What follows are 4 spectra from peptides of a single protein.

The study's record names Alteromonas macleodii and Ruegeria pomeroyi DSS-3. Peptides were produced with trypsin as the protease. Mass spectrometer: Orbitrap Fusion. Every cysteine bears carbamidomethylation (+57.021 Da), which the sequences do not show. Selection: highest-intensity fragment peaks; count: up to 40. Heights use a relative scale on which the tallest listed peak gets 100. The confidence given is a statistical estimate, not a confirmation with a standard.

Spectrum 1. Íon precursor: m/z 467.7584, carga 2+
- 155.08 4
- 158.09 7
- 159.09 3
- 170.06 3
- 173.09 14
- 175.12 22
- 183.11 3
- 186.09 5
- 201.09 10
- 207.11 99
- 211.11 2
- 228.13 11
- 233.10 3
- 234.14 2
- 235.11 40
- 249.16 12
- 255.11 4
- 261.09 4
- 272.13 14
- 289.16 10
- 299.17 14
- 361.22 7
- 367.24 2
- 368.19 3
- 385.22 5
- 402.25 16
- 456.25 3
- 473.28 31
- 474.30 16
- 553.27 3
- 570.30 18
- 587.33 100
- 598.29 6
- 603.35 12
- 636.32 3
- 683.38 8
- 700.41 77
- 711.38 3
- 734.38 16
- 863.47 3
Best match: AYINALNR (99%)
Identified fragments:
mz,ion
158.09,y1-NH3
175.12,y1
186.09,int(NA)
207.11,a2
228.13,int(IN)
235.11,b2
272.13,y2-NH3
289.16,y2
299.17,int(INA)
385.22,y3-NH3
402.25,y3
456.25,y4-NH3
473.28,y4
570.30,y5-NH3
587.33,y5
683.38,y6-NH3
700.41,y6
863.47,y7

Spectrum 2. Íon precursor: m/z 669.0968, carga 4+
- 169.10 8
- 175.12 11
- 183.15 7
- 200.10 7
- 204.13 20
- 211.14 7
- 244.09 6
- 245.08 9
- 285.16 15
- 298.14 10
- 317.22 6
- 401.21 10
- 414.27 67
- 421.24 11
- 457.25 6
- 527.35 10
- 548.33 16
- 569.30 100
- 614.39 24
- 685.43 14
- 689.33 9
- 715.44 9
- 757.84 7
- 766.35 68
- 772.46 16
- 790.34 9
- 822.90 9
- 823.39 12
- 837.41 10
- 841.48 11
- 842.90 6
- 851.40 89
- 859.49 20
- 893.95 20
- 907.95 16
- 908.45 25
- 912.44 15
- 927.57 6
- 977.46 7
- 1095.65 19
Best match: NRENFEIMRPEDIGLSGTSLPLGK (99%)
Identified fragments:
mz,ion
183.15,int(LP-CO)
204.13,y2
211.14,int(LP)
244.09,int(EN)
245.08,int(ED)
317.22,y3
414.27,y4
421.24,y9-H2O^2
527.35,y5
569.30,y21^4
614.39,y6
715.44,y7
757.84,b12-NH3^2
766.35,b12^2
772.46,y8
790.34,b6
822.90,b13^2
841.48,y9-H2O
842.90,b14-NH3^2
851.40,b14^2
859.49,y9
907.95,b15^2
908.45,b15^2 iso1

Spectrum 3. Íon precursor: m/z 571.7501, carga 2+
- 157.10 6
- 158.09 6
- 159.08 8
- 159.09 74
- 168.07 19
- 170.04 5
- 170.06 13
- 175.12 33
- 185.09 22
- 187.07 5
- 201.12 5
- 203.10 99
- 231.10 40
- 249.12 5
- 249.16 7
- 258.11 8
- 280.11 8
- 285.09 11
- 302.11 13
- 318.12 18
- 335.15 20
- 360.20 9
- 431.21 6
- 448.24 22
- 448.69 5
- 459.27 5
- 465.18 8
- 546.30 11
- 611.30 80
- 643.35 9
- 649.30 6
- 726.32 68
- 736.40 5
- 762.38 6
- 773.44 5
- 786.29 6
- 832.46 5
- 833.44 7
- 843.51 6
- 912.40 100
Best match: TEWDYLCR (99%)
Identified fragments:
mz,ion
158.09,y1-NH3
159.09,W immonium
175.12,y1
203.10,a2
231.10,b2
302.11,int(WD)
318.12,y2-NH3
335.15,y2
431.21,y3-NH3
465.18,int(WDY)
611.30,y4
726.32,y5
912.40,y6

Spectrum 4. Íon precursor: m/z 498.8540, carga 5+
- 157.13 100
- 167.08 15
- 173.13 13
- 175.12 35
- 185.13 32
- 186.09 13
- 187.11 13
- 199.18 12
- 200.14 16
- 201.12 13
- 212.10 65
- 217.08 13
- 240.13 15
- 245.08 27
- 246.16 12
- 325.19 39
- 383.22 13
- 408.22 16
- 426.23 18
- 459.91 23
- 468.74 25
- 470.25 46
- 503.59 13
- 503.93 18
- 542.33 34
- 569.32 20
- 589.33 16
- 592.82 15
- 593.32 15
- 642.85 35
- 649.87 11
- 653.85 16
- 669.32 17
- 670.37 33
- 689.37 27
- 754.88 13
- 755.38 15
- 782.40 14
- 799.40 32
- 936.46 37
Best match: AIPNLTQDEMAEKIHETVSHAR (99%)
Identified fragments:
mz,ion
157.13,a2
173.13,int(TV-CO)
175.12,y1
185.13,b2
187.11,int(VS)
201.12,int(TV)
212.10,int(PN)
217.08,int(DE-CO)
245.08,int(DE)
246.16,y2
325.19,int(IPN)
383.22,y3
426.23,int(PNLT)
459.91,y12^3
468.74,y8^2
470.25,y4
503.59,y13^3
503.93,y13^3 iso1
569.32,y5
589.33,y10^2
653.85,y11^2
669.32,int(PNLTQD)
670.37,y6
689.37,y12^2
754.88,y13^2
755.38,y13^2 iso1
799.40,y7
936.46,y8

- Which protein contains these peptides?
  2-isopropylmalate synthase (leuA, Q5LWC0, Ruegeria pomeroyi).

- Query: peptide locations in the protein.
  AIPNLTQDEMAEKIHETVSHAR (113-134), TEWDYLCR (150-157), NRENFEIMRPEDIGLSGTSLPLGK (311-334), AYINALNR (494-501).

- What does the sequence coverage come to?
  The coverage comes to 62 of 524 residues, or 12%.